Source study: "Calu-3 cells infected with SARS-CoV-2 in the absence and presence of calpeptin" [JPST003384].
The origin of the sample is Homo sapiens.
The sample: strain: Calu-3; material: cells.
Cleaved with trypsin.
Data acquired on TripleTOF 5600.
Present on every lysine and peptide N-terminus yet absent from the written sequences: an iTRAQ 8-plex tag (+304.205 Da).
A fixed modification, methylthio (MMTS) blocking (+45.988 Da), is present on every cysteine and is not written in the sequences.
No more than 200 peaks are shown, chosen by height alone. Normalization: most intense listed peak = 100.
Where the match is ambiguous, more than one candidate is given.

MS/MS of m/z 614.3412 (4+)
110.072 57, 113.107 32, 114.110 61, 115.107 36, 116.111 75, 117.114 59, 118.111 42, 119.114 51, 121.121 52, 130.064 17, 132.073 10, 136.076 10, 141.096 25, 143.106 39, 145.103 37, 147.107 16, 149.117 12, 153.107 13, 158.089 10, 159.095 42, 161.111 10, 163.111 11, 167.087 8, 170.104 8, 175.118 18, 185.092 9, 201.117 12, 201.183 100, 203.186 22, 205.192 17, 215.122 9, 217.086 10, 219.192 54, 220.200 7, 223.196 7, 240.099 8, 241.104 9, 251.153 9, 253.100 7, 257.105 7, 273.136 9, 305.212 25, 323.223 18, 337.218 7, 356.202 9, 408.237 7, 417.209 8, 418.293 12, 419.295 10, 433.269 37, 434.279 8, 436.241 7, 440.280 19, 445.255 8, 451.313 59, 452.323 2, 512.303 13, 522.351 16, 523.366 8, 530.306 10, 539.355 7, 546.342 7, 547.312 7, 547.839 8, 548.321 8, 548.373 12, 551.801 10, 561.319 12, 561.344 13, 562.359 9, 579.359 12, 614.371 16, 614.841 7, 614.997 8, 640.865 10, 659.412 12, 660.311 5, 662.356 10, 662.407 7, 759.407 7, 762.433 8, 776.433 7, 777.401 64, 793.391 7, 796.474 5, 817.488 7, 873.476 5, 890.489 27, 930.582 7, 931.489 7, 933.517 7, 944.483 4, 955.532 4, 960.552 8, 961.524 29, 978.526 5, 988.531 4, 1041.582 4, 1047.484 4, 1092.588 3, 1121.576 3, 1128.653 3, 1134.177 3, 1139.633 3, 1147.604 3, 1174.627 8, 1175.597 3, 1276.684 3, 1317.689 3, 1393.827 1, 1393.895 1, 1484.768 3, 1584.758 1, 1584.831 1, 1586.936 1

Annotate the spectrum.
y1 +K at 451.31 | y2 +A at 522.35 | y3 +H at 659.41 | y4 +H at 796.47 | y7 2+ +GGL at 512.30 | y9 2+ +WA at 640.87 | b1 +Q at 433.27 | b2 +Q at 561.32 | b4 +TD at 777.40 | b5 +I at 890.49 | b6 +A at 961.52 | b8 +VN at 1174.63 | b4-H2O at 759.41 | b5-NH3 at 873.48 | b6-NH3 at 944.48 | immonium H at 110.07 | immonium W at 159.10 | cleaved tag at 305.21 | reporter at 113.11 | reporter at 114.11 | reporter at 115.11 | reporter at 116.11 | reporter at 117.11 | reporter at 118.11 | reporter at 119.11 | reporter at 121.12

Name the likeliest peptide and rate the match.
QQTDIAVNWAGGLHHAK
P(correct): 99%

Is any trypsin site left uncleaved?
No, none.

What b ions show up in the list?
b1, b2, b4, b5, b6 and b8.

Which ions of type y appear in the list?
y1, y2, y3, y4, y7 and y9.